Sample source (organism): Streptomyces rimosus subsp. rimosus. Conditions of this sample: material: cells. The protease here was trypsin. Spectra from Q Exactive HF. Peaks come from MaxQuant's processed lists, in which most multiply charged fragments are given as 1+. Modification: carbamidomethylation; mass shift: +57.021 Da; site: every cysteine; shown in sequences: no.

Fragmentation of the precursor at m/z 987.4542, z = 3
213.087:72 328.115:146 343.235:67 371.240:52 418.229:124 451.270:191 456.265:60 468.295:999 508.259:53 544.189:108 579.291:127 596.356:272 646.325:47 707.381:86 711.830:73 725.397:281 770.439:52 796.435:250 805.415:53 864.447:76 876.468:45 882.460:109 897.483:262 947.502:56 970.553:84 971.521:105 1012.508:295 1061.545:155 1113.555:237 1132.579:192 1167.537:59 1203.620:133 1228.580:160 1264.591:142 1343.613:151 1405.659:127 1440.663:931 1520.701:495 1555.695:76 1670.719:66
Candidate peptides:
  AAGGPPGAKPAADAASDDPDDTDTAEQPPVR	99%
Formula: C122H190N36O50
Bond coverage: 19 of 30
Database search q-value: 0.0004
Taxon: Streptomyces rimosus
Neutral mass: 2959.341 Da
Residues whose order the peaks leave open: A1-G7, P10-D13, P29-R31
Annotation:
* 371.240 = y3 +PVR
* 468.295 = y4 +P
* 596.356 = y5 +Q
* 725.397 = y6 +E
* 796.435 = y7 +A
* 897.483 = y8 +T
* 1012.508 = y9 +D
* 1113.555 = y10 +T
* 1228.580 = y11 +D
* 1343.613 = y12 +D
* 1440.663 = y13 +P
* 1555.695 = y14 +D
* 1670.719 = y15 +D
* 508.259 = b7
* 579.291 = b8 +A
* 707.381 = b9 +K
* 1061.545 = b13
* 1132.579 = b14 +A
* 1203.620 = b15 +A
* 1520.701 = b18 +SDD
* 451.270 = y4-NH3
* 711.830 = y13-H2O++
* 213.087 = internal DP
* 328.115 = internal DDP
* 544.189 = internal PDDTD